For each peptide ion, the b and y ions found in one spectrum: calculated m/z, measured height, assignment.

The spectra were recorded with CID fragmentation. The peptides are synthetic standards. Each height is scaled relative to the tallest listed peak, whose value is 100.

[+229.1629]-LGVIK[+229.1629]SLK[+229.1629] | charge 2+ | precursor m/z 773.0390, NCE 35
343.254	44	b1
376.276	71	y1
400.276	47	b2
467.328	21	y4²⁺
485.347	19	b5²⁺
489.360	49	y2
499.344	82	b3
523.871	31	y5²⁺
528.863	17	b6²⁺
573.405	18	y6²⁺
576.392	89	y3
585.405	30	b7²⁺
601.915	89	y7²⁺
612.428	53	b4
933.650	83	y4
969.686	56	b5
1046.734	99	y5
1056.718	35	b6
1145.802	16	y6
1169.802	59	b7
1202.824	100	y7

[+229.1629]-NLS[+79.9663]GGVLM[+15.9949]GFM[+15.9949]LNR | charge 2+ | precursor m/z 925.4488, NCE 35
289.162	3	y2
344.213	28	b1
402.246	9	y3
450.707	1	y7²⁺
457.297	28	b2
507.249	1	y8²⁺
549.281	9	y4
556.783	1	y9²⁺
585.294	2	y10²⁺
613.805	1	y11²⁺
624.296	7	b3
681.317	4	b4
696.350	8	y5
697.304	5	y12²⁺
738.339	11	b5
753.371	41	y6
837.407	68	b6
900.407	23	y7
950.491	36	b7
1013.491	42	y8
1097.526	22	b8
1112.559	11	y9
1154.548	5	b9
1169.581	11	y10
1226.602	100	y11
1301.616	11	b10
1393.600	13	y12
1448.652	6	b11
1506.684	8	y13
1561.736	5	b12
1675.779	8	b13

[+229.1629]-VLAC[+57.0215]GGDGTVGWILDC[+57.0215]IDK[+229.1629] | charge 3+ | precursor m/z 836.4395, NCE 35
302.697	3	y3²⁺
329.239	10	b1
376.276	83	y1
382.712	2	y4²⁺
440.226	2	y5²⁺
442.323	14	b2
491.303	100	y2
496.768	7	y6²⁺
513.360	19	b3
553.310	17	y7²⁺
604.387	49	y3
646.350	19	y8²⁺
673.390	17	b4
674.860	22	y9²⁺
724.394	8	y10²⁺
730.412	20	b5
764.417	47	y4
774.918	14	y11²⁺
787.433	19	b6
803.429	42	y12²⁺
860.943	5	y13²⁺
879.444	85	y5
889.453	2	y14²⁺
902.460	14	b7
917.964	12	y15²⁺
959.482	14	b8
992.528	61	y6
997.979	3	y16²⁺
1033.498	7	y17²⁺
1060.529	15	b9
1105.612	25	y7
1159.598	44	b10
1216.619	29	b11
1291.692	5	y8
1348.713	12	y9
1402.699	22	b12
1515.783	25	b13
1628.867	3	b14
1743.894	2	b15